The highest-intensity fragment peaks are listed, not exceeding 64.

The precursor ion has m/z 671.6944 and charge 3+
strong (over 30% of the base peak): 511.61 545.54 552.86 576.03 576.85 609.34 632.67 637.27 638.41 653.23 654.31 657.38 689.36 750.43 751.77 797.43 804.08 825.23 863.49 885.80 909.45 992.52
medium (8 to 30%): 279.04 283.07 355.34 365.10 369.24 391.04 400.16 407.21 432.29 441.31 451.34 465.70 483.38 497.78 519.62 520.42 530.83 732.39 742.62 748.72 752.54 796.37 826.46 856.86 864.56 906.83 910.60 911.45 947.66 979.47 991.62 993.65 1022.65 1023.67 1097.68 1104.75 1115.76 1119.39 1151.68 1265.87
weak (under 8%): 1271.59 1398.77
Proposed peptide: SNYFLK[Carbamyl]IIQLLDDYPK [85%]; alternatively none of these [15%]
Molecular formula: C95H145N21O27; Error: -0.3 ppm; Matched intensity: 59%
Peak assignments: b3 = 365.10 | y3 = 407.21 | y7++ = 432.29 | b8++ = 511.61 | y9++ = 552.86 | b9++ = 576.03 | y10++ = 609.34 | b10++ = 632.67 | y5 = 637.27 | b11++ = 689.36 | y6-H2O = 732.39 | y12-H2O++ = 742.62 | y6 = 750.43 | y12++ = 751.77 | b6 = 796.37 | b13++ = 804.08 | y13++ = 825.23 | y7 = 863.49 | y7 M+1 = 864.56 | b14++ = 885.80 | y14++ = 906.83 | b7 = 909.45 | b7 M+1 = 910.60 | y8 = 991.62 | b8 = 1022.65 | b8 M+1 = 1023.67 | y9 = 1104.75

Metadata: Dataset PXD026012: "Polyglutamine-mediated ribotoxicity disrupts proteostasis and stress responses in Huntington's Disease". Organisms in this study: Homo sapiens and Mus musculus. Sample conditions: method: CID, ion trap MS/MS peak list (MaxQuant). The peptides come from proteins digested with trypsin. Fragments were measured at unit resolution, so match them within 0.5 m/z.